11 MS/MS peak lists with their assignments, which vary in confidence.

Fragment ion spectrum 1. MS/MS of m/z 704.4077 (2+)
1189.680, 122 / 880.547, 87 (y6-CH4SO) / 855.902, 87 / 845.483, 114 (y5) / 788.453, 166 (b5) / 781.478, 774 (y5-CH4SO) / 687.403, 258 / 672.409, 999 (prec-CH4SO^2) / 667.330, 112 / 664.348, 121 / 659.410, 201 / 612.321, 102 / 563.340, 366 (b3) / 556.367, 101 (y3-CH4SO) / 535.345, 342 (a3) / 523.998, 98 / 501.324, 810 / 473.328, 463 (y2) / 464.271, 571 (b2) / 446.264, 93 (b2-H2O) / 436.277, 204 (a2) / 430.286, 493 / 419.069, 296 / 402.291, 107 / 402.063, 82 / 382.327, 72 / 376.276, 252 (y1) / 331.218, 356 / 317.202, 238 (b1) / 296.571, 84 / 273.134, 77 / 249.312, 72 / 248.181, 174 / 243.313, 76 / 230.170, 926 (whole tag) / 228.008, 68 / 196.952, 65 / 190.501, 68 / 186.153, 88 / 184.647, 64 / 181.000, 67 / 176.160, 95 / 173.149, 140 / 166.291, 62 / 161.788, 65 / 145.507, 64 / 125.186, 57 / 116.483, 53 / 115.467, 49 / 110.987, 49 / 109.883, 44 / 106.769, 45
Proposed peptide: [TMT6plex]-SFVPQM[Oxidation]PK[TMT6plex] (99%)

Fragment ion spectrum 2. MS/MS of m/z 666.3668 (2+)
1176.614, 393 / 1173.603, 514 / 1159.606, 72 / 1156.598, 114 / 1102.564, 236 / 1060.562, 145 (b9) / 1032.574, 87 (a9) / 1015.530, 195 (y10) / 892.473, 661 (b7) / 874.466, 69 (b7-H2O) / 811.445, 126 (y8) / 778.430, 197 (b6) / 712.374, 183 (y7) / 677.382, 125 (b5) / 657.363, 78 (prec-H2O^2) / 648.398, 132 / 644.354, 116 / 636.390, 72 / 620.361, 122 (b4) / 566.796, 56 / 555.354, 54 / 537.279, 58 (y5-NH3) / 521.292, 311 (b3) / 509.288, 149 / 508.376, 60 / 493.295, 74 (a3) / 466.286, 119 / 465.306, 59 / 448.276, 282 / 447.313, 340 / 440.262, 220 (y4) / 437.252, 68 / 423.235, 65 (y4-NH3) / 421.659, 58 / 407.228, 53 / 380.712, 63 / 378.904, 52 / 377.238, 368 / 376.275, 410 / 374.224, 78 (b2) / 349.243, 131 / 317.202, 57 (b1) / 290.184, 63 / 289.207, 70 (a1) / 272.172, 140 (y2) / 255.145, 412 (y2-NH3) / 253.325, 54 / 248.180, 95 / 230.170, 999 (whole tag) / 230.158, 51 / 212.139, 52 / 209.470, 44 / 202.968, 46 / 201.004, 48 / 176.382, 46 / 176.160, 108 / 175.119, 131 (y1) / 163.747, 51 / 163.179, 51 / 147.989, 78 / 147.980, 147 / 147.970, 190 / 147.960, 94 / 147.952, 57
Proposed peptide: [TMT6plex]-SGFVGTNPAPR (99%)

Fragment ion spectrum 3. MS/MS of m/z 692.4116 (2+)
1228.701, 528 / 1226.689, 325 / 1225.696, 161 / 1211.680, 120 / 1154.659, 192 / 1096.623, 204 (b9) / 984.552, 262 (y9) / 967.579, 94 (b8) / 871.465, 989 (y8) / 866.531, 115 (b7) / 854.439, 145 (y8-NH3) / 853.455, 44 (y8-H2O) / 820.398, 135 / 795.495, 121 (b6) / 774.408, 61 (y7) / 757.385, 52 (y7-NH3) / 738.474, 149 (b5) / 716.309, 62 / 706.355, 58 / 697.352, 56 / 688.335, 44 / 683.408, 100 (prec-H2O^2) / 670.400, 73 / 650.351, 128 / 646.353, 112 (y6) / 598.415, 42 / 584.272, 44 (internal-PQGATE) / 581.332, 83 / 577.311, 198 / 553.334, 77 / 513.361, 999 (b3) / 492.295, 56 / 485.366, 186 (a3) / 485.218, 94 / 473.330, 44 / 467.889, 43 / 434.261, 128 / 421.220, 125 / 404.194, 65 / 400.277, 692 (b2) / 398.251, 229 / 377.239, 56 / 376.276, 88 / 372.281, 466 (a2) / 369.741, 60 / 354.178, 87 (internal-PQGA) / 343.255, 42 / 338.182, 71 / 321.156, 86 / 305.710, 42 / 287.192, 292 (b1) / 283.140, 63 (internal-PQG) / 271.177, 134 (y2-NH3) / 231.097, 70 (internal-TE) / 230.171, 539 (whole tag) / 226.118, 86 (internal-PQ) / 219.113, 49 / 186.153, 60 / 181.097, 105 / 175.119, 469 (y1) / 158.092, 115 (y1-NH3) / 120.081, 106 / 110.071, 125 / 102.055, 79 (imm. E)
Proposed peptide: [TMT6plex]-GLLPQGATELR (99%)

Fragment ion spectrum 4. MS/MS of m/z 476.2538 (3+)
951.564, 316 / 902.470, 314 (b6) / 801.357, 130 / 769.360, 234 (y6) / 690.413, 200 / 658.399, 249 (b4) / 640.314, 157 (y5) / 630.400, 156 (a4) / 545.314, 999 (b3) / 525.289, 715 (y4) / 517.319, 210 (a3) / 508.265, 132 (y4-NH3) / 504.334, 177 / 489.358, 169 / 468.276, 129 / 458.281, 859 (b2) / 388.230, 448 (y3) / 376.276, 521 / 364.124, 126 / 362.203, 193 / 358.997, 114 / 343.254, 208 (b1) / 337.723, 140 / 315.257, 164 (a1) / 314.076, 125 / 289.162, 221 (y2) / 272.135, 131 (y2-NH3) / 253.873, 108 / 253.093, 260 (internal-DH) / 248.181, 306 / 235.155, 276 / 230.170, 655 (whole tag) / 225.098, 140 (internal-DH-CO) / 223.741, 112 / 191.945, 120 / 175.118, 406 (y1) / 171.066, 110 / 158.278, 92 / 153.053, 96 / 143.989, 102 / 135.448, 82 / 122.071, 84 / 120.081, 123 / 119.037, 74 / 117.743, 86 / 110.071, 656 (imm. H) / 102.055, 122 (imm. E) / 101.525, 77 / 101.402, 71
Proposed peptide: [TMT6plex]-IDSIEDHVNR (99%)

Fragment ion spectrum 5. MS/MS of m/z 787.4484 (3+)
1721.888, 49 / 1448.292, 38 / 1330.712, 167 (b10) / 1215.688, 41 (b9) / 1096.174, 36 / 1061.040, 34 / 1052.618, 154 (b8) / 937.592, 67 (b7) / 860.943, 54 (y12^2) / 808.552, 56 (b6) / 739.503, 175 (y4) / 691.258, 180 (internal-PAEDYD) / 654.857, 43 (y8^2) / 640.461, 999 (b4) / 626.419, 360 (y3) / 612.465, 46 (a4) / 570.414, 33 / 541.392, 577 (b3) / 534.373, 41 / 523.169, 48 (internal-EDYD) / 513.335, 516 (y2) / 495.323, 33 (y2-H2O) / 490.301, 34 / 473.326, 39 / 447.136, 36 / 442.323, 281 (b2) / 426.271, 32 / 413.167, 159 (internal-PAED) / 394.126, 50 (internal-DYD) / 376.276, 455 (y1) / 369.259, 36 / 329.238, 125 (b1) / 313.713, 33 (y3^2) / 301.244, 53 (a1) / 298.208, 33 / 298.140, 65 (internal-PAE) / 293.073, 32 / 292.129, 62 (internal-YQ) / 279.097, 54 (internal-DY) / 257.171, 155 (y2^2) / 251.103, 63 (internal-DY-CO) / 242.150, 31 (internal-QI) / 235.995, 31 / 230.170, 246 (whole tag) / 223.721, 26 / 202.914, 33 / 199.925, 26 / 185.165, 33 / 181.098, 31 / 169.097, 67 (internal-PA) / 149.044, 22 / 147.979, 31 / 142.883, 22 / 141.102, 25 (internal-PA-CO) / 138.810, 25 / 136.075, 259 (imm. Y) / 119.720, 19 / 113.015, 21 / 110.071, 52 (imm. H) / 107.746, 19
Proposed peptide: [TMT6plex]-VLVVPAEDYDYQILHK[TMT6plex] (99%)

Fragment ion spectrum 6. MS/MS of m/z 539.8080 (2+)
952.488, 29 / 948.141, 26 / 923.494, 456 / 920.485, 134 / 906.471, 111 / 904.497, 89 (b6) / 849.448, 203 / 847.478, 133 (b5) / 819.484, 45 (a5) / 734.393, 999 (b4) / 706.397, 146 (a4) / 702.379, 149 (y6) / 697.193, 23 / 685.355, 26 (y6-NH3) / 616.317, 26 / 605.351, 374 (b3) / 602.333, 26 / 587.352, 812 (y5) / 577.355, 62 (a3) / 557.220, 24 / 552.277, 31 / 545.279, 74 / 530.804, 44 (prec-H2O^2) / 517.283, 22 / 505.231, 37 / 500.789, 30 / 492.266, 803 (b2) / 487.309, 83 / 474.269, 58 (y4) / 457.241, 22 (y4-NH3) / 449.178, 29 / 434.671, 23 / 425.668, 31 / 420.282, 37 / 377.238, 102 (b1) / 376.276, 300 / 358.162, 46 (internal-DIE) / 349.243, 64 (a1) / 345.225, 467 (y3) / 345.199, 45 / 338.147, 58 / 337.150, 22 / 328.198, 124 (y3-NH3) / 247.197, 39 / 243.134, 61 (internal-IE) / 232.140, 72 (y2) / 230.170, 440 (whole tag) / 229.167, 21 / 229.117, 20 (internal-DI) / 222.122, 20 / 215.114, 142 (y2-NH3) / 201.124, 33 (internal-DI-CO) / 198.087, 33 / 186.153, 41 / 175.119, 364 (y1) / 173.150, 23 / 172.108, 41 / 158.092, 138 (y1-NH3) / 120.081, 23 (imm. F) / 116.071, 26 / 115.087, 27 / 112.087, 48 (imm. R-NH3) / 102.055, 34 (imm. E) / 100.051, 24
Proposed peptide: [TMT6plex]-FDIEIGR (65%) or [TMT6plex]-FDIELGR (35%)

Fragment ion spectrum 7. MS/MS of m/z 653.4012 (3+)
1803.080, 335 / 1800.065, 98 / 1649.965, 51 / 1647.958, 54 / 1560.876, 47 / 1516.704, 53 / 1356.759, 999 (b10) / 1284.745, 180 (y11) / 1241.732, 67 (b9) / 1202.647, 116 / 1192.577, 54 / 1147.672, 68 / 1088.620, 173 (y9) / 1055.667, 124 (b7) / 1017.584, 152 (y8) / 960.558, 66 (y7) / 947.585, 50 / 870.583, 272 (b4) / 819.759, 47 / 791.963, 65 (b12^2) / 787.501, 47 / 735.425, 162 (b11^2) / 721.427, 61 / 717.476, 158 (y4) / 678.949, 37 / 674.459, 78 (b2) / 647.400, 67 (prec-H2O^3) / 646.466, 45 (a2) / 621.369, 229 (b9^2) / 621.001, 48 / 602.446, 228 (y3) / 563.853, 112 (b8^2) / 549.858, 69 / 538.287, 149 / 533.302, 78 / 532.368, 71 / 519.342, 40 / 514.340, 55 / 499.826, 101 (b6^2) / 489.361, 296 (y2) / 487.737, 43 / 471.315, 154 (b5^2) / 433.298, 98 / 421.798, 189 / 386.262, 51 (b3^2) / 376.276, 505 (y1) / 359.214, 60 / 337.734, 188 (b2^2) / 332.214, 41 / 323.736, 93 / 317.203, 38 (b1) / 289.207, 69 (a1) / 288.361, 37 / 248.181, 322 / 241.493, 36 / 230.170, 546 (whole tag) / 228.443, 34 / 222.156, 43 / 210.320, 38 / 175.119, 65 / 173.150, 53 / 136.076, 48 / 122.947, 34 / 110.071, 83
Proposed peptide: [TMT6plex]-SK[TMT6plex]PVAGGADDIIK[TMT6plex] (99%)

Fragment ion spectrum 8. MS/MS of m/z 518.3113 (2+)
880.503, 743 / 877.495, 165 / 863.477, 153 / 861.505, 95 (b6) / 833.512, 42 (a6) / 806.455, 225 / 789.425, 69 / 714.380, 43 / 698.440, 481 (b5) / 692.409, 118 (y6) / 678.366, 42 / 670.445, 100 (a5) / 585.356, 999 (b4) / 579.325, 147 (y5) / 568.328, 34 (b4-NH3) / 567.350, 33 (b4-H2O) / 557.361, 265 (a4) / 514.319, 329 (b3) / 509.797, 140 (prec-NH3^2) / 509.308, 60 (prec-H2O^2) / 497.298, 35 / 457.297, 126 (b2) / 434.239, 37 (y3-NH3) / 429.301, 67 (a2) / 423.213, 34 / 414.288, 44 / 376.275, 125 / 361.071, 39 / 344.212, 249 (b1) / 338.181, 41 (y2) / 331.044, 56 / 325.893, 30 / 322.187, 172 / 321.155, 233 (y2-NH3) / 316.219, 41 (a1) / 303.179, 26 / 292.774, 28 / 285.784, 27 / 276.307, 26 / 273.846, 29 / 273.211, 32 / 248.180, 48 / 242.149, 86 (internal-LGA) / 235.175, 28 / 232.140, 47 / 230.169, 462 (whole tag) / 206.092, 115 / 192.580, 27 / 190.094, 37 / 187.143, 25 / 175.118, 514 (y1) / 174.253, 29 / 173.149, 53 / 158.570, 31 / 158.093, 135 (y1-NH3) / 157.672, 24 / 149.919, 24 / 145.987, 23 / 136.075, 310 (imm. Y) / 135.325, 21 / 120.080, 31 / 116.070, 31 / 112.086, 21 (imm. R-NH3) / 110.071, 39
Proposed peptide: [TMT6plex]-NLGALYR (99%)

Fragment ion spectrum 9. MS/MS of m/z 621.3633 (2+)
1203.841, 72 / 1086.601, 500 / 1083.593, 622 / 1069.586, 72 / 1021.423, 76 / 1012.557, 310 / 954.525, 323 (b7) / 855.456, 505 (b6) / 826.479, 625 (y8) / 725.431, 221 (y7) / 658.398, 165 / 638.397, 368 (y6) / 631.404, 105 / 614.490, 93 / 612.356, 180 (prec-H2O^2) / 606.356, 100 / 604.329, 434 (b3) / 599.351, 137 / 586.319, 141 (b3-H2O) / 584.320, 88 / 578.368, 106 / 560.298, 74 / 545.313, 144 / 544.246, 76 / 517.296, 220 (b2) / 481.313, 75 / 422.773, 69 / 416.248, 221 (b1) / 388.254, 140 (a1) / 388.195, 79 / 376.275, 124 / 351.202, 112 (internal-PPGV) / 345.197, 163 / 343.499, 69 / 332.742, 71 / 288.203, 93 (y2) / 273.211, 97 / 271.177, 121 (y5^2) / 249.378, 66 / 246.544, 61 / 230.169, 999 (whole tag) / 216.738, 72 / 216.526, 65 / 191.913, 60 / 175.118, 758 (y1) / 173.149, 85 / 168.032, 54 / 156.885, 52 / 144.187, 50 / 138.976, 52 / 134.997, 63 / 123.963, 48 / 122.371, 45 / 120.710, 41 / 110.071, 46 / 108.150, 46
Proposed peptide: [TMT6plex]-WTSPPGVIR (99%)

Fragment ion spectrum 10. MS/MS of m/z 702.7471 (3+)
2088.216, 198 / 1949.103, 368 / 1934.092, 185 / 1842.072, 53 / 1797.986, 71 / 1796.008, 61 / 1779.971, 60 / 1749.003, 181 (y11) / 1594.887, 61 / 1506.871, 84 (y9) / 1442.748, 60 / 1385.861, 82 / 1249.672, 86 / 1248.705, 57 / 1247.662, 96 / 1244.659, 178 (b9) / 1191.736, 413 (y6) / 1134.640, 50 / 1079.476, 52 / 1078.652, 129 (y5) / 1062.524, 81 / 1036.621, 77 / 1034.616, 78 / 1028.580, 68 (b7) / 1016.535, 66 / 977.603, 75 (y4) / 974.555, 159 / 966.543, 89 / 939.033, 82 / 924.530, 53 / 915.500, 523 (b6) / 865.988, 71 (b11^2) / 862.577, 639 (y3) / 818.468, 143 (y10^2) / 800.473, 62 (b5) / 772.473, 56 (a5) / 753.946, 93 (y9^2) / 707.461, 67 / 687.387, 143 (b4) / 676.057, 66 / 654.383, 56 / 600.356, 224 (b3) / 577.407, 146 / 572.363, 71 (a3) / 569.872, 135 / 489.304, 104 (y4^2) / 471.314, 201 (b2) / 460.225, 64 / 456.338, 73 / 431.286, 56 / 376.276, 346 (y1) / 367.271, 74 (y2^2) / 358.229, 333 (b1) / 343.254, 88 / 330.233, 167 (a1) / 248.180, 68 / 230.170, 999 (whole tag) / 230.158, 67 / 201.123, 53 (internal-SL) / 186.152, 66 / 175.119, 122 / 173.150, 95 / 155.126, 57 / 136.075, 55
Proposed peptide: [TMT6plex]-QLESLDLTDEK[TMT6plex]K[TMT6plex] (99%)

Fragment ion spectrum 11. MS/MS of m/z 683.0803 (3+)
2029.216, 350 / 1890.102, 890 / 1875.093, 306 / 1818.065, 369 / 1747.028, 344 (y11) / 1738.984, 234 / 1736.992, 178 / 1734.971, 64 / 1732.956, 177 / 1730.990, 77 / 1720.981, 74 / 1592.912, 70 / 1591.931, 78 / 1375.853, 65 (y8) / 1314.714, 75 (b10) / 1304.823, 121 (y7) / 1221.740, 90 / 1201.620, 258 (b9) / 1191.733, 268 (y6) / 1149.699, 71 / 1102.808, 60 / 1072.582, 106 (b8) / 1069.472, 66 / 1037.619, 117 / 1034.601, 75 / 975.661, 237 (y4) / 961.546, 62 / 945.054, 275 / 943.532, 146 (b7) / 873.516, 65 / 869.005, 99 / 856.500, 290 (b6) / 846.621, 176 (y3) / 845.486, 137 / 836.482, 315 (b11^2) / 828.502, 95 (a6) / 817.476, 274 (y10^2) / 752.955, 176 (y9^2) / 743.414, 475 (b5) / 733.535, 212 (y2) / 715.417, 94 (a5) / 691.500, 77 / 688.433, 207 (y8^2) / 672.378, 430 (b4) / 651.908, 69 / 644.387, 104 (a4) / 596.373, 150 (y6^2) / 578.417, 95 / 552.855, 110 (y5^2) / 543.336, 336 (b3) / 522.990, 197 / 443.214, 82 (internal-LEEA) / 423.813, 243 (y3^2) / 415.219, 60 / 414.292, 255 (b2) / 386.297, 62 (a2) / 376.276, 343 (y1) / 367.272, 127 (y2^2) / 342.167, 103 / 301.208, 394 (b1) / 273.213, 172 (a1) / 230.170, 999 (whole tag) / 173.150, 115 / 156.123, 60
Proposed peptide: [TMT6plex]-ALEEALSEEIK[TMT6plex]K[TMT6plex] (99%)

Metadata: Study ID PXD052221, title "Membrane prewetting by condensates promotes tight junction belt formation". The biological source of the sample is Canis lupus familiaris. The peptides come from proteins digested with trypsin. The instrument used was Orbitrap Fusion Lumos.